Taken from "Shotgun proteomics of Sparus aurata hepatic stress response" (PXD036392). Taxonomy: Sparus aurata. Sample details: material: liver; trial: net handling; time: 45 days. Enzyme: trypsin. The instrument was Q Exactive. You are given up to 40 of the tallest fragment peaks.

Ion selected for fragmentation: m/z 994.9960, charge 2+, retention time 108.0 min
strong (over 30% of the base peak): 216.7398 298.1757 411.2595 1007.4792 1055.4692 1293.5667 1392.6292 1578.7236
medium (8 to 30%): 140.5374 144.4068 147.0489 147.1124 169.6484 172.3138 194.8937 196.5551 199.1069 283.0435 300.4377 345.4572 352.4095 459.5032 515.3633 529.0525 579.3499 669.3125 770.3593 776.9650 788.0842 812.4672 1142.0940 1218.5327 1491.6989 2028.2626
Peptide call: TPVISVVGNDAC(cam)WSQISR (0.90)
Elemental formula: C85H137N25O28S; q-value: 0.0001; Residues whose order the peaks leave open: T1-P2, G8-D10, A11-R18
What each peak is: y8 at 1007.4792, y11 at 1293.5667, y12 at 1392.6292, y13 at 1491.6989, y14 at 1578.7236, b2 at 199.1069, b3 at 298.1757, b4 at 411.2595, y10-H2O at 1218.5327, b6-H2O at 579.3499